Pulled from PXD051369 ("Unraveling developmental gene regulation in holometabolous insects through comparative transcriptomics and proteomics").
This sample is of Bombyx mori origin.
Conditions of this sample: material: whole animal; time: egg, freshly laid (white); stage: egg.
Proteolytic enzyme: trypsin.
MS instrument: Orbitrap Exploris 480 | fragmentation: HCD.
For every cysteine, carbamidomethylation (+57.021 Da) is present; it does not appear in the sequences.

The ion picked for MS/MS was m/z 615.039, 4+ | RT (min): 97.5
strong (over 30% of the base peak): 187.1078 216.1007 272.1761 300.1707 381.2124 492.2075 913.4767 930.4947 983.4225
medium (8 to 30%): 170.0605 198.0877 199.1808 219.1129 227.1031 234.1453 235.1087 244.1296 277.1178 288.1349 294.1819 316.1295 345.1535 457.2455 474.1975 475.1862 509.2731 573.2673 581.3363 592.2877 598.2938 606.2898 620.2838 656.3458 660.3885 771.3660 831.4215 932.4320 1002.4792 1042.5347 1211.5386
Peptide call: QSFEVPEQQHFTDLDFQFSK
How sure: 0.90
PTMs: none
Elemental formula: C112H157N27O36
Calculated monoisotopic mass: 2456.1285 Da
Explained intensity: 32%
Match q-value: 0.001
Organism: Bombyx mori
Observed mass: 2456.127 Da
Order not shown by the fragments: Q1-S2, F3-E4, V5-L14, S19-K20
Ions assigned: 216.10 -> b2+; 492.21 -> b4+; 381.21 -> y3+; 474.20 -> b4-H2O+; 234.15 -> y2+; 771.37 -> y6+; 656.35 -> y5+; 475.19 -> b4-NH3+; 573.27 -> b5-H2O+; 620.28 -> internal PEQQH; 198.09 -> b2-H2O+; 509.27 -> y4+; 345.15 -> b3-H2O+